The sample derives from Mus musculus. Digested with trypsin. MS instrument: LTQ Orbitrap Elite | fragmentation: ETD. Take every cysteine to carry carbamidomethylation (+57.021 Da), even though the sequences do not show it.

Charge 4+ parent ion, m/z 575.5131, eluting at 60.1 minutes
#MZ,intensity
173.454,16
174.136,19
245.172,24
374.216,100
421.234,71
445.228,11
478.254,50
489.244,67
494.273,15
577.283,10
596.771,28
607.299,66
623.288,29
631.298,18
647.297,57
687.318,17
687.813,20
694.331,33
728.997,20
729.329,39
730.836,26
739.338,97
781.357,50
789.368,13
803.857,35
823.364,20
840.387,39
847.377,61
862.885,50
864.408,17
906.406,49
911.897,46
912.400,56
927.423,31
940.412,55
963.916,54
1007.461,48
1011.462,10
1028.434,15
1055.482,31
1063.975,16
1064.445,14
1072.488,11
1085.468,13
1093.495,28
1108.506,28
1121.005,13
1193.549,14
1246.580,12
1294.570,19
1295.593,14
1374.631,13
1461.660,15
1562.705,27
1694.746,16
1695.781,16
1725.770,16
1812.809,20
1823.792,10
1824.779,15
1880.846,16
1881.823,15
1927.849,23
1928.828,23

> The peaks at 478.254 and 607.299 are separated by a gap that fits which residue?
The residue mass of glutamate (E) is 129.043, which matches the gap of 129.045.

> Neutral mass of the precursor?
Computed: 2298.023 Da. Method: (m/z − 1.00728) × 4.

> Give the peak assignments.
494.273 [y(5)], 421.234 [z(4)], 478.254 [z(5) +G], 607.299 [z(6) +E], 694.331 [z(7) +S], 823.364 [z(8) +E], 1007.461 [z(10) +SP], 1108.506 [z(11) +T], 623.288 [z(12)(2+) +H], 687.318 [z(13)(2+) +Q], 730.836 [z(14)(2+) +S], 781.357 [z(15)(2+) +T], 862.885 [z(16)(2+) +Y], 906.406 [z(17)(2+) +S], 963.916 [z(18)(2+) +D], 1028.434 [z(19)(2+) +E], 174.136 [c(1) +R], 245.172 [c(2) +A], 374.216 [c(3) +E], 489.244 [c(4) +D], 739.338 [c(6) +SY], 840.387 [c(7) +T], 927.423 [c(8) +S], 1055.482 [c(9) +Q], 596.771 [c(10)(2+) +H], 647.297 [c(11)(2+) +T], 803.857 [c(14)(2+) +SPE], 847.377 [c(15)(2+) +S], 911.897 [c(16)(2+) +E], 940.412 [c(17)(2+) +G], 728.997 [c(20)(3+) +APH], 1246.580 [z(12)+1], 1374.631 [z(13)+1], 1461.660 [z(14)+1], 1562.705 [z(15)+1], 1725.770 [z(16)+1], 1812.809 [z(17)+1], 1927.849 [z(18)+1], 729.329 [c(20)(3+)+i], 912.400 [c(16)(2+)+i]

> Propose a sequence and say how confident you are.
{"RAEDSYTSQHTSPESEGAPHL": "99%"}